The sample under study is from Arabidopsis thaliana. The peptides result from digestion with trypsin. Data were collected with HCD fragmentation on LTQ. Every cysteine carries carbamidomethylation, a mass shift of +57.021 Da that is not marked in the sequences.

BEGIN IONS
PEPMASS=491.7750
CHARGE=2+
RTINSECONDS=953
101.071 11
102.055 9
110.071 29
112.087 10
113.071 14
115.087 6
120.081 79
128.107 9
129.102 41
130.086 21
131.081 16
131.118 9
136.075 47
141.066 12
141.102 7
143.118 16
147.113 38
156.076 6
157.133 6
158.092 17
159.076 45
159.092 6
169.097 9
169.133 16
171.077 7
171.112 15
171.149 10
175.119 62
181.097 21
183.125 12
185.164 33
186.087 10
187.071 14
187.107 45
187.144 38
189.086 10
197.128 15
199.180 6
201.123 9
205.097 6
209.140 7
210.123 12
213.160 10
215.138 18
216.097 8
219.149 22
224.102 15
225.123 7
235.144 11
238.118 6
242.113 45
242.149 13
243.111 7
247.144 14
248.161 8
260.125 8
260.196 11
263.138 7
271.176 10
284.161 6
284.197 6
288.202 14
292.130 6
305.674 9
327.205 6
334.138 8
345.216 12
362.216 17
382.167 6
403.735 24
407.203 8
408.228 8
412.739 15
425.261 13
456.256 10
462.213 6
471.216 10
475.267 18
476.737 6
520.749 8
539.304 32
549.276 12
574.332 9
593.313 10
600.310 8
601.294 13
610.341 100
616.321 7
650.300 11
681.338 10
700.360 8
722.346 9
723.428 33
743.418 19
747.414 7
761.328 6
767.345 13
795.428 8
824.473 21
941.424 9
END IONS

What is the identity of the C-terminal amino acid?
Arginine, R.

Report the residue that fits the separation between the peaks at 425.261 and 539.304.
The gap amounts to 114.043; the matching residue is asparagine (N) at residue mass 114.043.

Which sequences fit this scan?
ASTIANHIR, probability 99%

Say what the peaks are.
175.119 -> y1 | 288.202 -> y2 | 425.261 -> y3 | 539.304 -> y4 | 610.341 -> y5 | 305.674 -> y5^2+ | 723.428 -> y6 | 362.216 -> y6^2+ | 824.473 -> y7 | 412.739 -> y7^2+ | 456.256 -> y8^2+ | 159.076 -> b2 | 260.125 -> b3 | 158.092 -> y1-NH3 | 271.176 -> y2-NH3 | 593.313 -> y5-NH3 | 403.735 -> y7-H2O^2+ | 141.066 -> b2-H2O | 242.113 -> b3-H2O | 131.081 -> a2 | 110.071 -> imm H | 112.087 -> imm R-NH3